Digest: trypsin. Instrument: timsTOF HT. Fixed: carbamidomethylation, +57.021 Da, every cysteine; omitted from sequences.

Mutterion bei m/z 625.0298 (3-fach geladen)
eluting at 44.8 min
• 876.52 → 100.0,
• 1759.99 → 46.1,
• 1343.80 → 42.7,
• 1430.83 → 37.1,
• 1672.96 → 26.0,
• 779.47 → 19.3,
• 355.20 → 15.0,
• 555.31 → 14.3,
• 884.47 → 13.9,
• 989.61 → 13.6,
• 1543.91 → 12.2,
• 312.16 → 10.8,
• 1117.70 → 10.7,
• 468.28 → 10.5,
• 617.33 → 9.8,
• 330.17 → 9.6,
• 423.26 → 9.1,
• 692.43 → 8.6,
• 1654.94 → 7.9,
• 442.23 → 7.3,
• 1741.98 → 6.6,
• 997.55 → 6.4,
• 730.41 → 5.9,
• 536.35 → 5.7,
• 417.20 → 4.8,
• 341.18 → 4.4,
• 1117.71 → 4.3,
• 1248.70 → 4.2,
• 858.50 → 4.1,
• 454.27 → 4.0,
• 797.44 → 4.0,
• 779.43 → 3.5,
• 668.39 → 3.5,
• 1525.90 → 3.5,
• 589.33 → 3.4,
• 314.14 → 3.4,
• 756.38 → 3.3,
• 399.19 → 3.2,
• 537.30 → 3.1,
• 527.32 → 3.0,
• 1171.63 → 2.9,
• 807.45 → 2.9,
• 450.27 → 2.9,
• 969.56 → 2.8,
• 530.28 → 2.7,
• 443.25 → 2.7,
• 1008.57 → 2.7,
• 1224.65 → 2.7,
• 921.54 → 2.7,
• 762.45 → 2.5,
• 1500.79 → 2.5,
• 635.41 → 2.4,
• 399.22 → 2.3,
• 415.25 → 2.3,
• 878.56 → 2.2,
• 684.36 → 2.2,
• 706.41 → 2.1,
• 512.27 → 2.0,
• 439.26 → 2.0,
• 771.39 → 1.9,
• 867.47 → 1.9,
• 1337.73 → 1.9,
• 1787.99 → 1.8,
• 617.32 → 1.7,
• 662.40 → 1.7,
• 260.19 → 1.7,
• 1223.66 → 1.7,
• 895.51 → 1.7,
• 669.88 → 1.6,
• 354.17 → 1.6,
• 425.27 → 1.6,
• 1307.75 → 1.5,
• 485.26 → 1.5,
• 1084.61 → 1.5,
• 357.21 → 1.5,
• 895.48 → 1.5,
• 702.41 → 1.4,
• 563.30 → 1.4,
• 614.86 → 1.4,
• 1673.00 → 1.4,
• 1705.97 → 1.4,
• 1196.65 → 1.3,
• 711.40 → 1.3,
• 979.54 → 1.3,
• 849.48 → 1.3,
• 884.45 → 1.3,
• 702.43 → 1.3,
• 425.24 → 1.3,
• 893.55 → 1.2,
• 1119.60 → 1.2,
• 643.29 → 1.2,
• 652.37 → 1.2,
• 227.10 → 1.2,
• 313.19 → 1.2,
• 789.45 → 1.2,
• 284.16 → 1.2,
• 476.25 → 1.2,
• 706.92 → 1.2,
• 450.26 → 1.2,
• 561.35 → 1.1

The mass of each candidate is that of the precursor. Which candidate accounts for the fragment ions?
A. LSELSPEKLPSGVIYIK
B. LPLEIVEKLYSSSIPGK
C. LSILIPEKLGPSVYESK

A. How many b and y ions does each candidate match? 22 for A, 2 for B and 2 for C.

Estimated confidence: very high, 99%
Peak identities:
- y(2), 260.19
- y(3), 423.26
- y(4), 536.35
- y(5), 635.41
- y(6), 692.43
- y(7), 779.47
- y(8), 876.52
- y(9), 989.61
- y(10), 1117.70
- y(12), 1343.80
- y(13), 1430.83
- y(14), 1543.91
- y(15), 1672.96
- y(16), 1759.99
- b(3), 330.17
- b(4), 443.25
- b(5), 530.28
- b(7), 756.38
- b(8), 884.47
- b(9), 997.55
- b(13), 1337.73
- b(15)++, 807.45
- y(7)-NH3, 762.45
- y(8)-H2O, 858.50
- y(11)-H2O++, 614.86
- y(14)-H2O, 1525.90
- y(15)-H2O, 1654.94
- y(16)-H2O, 1741.98
- b(3)-H2O, 312.16
- b(4)-H2O, 425.24
- b(5)-H2O, 512.27
- b(9)-H2O, 979.54
- a(9), 969.56
- internal-PE, 227.10
- internal-SPE, 314.14
- internal-PSGV, 341.18
- internal-PEK, 355.20
- internal-SELS, 417.20
- internal-SPEK, 442.23
- internal-PSGVI, 454.27
- internal-PEKL, 468.28
- internal-PSGVIY, 617.33
- internal-PEKLPS, 652.37